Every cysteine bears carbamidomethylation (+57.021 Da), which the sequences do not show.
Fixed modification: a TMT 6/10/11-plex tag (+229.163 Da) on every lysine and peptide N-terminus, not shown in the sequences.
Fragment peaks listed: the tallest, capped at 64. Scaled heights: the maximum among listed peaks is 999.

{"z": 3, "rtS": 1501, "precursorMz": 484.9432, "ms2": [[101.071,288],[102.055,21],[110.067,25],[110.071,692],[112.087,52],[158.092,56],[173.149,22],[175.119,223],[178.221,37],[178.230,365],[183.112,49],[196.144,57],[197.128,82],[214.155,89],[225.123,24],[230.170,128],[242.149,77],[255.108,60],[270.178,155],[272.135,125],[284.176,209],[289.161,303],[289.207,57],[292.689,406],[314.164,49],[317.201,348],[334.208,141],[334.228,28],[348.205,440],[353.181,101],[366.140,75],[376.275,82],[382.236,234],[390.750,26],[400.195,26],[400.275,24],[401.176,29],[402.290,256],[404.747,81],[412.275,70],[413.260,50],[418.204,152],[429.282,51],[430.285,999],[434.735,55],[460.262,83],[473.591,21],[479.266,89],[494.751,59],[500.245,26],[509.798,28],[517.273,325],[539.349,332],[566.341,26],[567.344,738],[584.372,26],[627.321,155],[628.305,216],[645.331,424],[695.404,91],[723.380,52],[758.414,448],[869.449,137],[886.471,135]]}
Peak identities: 175.119 [y1+]; 289.161 [y2+]; 418.204 [y3+]; 517.273 [y4+]; 645.331 [y5+]; 758.414 [y6+]; 886.471 [y7+]; 317.201 [b1+]; 430.285 [b2+]; 567.344 [b3+]; 284.176 [b3++]; 695.404 [b4+]; 348.205 [b4++]; 404.747 [b5++]; 158.092 [y1-NH3+]; 272.135 [y2-NH3+]; 400.195 [y3-H2O+]; 401.176 [y3-NH3+]; 500.245 [y4-NH3+]; 627.321 [y5-H2O+]; 628.305 [y5-NH3+]; 314.164 [y5-H2O++]; 869.449 [y7-NH3+]; 434.735 [y7-H2O++]; 412.275 [b2-H2O+]; 460.262 [b6-NH3++]; 509.798 [b7-NH3++]; 289.207 [a1+]; 402.290 [a2+]; 539.349 [a3+]; 479.266 [p-NH3+++]; 214.155 [internal QL-CO]; 242.149 [internal QL]; 101.071 [imm Q]; 102.055 [imm E]; 110.071 [imm H]; 112.087 [imm R-NH3]; 230.170 [tag ion]
Best hit: SLHQLQVENR
P(correct): 99%
Lower-ranked matches: none in contention
Modified residues: only the fixed ones
Formula: C59[13C]4H106N19[15N]O19
Calculated mass: 1451.8048 Da
Explained intensity: 78%
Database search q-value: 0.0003
Source protein: MLLT10, histone lysine methyltransferase DOT1L cofactor (Mllt10, A0A8I5ZT80)
Location: 794-803
Taxon: Rattus norvegicus
Precursor neutral mass: 1451.808 Da
Stretches of unproven order: none

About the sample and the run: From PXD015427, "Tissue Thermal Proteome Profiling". The sample comes from Rattus norvegicus. Peptides were produced with trypsin as the protease. Instrument used: Q Exactive. Fragmentation used: HCD.